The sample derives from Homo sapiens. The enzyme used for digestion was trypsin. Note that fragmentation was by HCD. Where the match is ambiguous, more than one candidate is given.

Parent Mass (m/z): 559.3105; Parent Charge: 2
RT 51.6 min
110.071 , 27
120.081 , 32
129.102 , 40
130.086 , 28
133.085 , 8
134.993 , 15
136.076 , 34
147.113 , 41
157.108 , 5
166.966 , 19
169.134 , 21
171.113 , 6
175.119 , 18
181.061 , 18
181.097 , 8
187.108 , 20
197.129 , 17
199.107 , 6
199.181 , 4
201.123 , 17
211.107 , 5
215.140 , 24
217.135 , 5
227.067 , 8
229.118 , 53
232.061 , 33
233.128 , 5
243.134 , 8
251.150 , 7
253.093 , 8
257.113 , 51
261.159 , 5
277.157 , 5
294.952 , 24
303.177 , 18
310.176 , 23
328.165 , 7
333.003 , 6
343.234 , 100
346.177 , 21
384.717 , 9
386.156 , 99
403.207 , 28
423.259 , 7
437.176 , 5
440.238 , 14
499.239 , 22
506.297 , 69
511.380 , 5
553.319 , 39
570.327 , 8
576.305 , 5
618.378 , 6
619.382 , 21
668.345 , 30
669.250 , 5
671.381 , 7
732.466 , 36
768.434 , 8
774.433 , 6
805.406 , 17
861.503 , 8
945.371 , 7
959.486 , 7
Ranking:
#1 [Acetyl]-DVELLYPVK, 99%
Molecular formula: C53H84N10O16; Theoretical neutral mass: 1116.6067 Da; Error: -0.2 ppm; Cleavages seen: 6 of 8; Precursor neutral mass: 1116.606 Da; Order not shown by the fragments: D1-V2, P7-V8
Assigned peaks: 147.113 [y1] | 343.234 [y3] | 506.297 [y4] | 619.382 [y5] | 732.466 [y6] | 861.503 [y7] | 257.113 [b2] | 386.156 [b3] | 499.239 [b4] | 129.102 [y1-H2O] | 130.086 [y1-NH3] | 229.118 [a2] | 169.134 [int(PV-CO)] | 197.129 [int(PV)] | 215.140 [int(EL-CO)] | 243.134 [int(EL)] | 277.157 [int(LY)] | 136.076 [imm(Y)]